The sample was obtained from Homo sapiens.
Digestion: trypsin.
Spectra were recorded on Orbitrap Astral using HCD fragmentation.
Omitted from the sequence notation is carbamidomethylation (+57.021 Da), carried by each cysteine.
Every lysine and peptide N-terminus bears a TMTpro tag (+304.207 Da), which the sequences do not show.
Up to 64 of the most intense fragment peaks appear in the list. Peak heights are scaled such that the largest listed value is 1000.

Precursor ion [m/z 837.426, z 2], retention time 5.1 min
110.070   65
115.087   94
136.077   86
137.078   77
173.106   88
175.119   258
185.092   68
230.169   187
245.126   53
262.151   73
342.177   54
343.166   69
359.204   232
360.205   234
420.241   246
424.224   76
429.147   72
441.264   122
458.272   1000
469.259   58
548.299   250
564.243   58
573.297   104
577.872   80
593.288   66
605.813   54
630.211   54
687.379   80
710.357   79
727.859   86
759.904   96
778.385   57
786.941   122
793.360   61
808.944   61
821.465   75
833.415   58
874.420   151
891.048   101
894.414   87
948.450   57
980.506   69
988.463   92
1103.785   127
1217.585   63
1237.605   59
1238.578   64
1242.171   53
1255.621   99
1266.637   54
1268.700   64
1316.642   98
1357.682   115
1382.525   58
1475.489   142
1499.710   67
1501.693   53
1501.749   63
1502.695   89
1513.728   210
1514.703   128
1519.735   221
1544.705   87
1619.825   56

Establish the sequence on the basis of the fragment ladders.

Charge 2+ and m/z 837.426 put the neutral mass of the precursor at 1672.837 Da.

y fragments, read from the C-terminus, starting with one water and one proton (19.018):
y1 175.119: +156.101 = R
y2 262.151: +87.032 = S
y3 359.204: +97.053 = P
y4 458.272: +99.068 = V
y5 573.297: +115.025 = D
Going from the last y ion to the whole peptide (MH+): 1100.55 = a gap of unknown composition

Start at 1.007 (a proton) and follow the b series from the N-terminus:
b1 420.241: +419.234 = D with the terminal +304.21
b2 548.299: +128.058 = Q
b4 874.420: +326.121 = tentatively Y + Y
b5 988.463: +114.043 = N
b(n) 1499.710: +511.247 = a gap of unknown composition
The last b ion falls 156.12 short of MH+ minus water, which corresponds to R

From b 988.463, y 573.297 and the neutral mass: 113.09 = L/I

The steps fix DQ{326.121}NLDVPSR, where a mass stands for residues that they leave open. Read L as L or I.

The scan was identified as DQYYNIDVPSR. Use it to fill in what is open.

YY accounts for the 326.121 gap (calc. 326.127).
Its calculated mass is 1672.838 Da, and the precursor gives 1672.837.

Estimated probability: 99%
Assigned peaks: 458.272 y4 | 175.119 y1 | 548.299 b2 | 420.241 b1 | 359.204 y3 | 874.420 b4 | 573.297 y5 | 988.463 b5 | 136.077 Y immonium | 262.151 y2 | 1499.710 b10 | 342.177 y3-NH3 | 245.126 y2-NH3